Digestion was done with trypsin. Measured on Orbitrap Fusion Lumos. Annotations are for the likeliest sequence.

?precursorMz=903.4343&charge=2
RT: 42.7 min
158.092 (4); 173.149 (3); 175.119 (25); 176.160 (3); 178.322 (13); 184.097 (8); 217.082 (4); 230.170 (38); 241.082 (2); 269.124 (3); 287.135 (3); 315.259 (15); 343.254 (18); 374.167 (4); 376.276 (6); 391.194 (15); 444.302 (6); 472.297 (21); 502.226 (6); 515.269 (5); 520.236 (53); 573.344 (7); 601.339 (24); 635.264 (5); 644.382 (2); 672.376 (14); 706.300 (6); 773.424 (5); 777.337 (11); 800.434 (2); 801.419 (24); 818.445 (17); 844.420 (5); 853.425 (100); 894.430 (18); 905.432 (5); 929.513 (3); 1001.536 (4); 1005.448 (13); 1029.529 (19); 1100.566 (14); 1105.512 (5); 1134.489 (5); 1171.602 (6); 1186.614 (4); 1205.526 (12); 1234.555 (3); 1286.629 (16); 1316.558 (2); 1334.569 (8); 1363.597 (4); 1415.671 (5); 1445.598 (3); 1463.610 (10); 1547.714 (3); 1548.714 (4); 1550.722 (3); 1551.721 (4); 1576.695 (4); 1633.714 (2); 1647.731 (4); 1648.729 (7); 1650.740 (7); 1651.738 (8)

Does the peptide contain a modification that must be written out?
Yes. What should be reported: a TMT 6/10/11-plex tag on the N-terminus and succinylation on K6.

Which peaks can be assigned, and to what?
y1 175.119
y3 391.194
y4 520.236
y5 635.264
y6 706.300
y7 777.337
y8 1005.448
y9 1134.489
y10 1205.526
y11 1334.569
y12 1463.610
b1 343.254
b2 472.297
b3 601.339
b4 672.376
b5 801.419
b6 1029.529
b6++ 515.269
b7 1100.566
b8 1171.602
b9 1286.629
b10 1415.671
y1-NH3 158.092
y2-NH3 287.135
y3-NH3 374.167
y4-H2O 502.226
y11-H2O 1316.558
y12-H2O 1445.598
a1 315.259
a2 444.302
a3 573.344
a4 644.382
a5 773.424
a6 1001.536
p-H2O++ 894.430
int(ES) 217.082
whole tag 230.170

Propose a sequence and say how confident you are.
[+229.1629]-LEEAEK[+100.0160]AADESER
Conf.: probable

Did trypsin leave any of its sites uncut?
It has none.

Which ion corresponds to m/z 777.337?
The annotation at m/z 777.337 is y7, which stands for the last 7 residues (AADESER), charge 1+.

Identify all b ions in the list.
b1, b2, b3, b4, b5, b6, b7, b8, b9 and b10.

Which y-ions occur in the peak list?
y1, y3, y4, y5, y6, y7, y8, y9, y10, y11 and y12.